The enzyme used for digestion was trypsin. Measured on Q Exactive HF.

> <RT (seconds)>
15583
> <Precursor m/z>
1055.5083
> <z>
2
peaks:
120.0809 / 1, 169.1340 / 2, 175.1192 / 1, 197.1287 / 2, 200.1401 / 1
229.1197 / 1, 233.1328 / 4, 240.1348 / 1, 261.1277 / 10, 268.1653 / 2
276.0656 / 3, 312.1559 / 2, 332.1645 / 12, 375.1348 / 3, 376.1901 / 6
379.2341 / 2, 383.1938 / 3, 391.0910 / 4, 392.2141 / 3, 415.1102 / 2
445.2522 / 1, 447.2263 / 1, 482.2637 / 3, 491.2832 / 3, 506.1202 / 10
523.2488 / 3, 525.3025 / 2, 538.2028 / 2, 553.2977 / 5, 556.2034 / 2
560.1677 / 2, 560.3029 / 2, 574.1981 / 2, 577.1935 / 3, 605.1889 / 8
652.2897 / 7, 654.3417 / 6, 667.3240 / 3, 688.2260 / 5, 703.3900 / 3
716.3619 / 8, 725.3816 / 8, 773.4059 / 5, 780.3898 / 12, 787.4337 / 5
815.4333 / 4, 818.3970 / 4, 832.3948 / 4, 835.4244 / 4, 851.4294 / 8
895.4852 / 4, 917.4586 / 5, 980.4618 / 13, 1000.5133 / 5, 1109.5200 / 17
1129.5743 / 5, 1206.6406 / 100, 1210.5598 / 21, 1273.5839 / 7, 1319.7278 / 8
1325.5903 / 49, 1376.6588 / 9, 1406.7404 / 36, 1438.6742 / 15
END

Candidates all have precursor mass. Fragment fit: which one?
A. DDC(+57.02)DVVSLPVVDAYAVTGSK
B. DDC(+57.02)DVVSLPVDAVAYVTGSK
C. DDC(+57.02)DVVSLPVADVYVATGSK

B, which is DDC(+57.02)DVVSLPVDAVAYVTGSK.

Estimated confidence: 99%
Interpreted peaks:
169.13 → int(PV-CO)
197.13 → int(PV)
276.07 → int(DC(+57.02))
312.16 → int(PVD)
375.13 → int(C(+57.02)DV)
383.19 → int(PVDA)
391.09 → b(3)
392.21 → y(4)
482.26 → int(PVDAV)
491.28 → y(5)
506.12 → b(4)
553.30 → int(PVDAVA)
577.19 → a(5)
605.19 → b(5)
654.34 → y(6)
725.38 → y(7)
895.49 → y(9)
1206.64 → y(12)
1319.73 → y(13)
1406.74 → y(14)
1438.67 → b(14)-H2O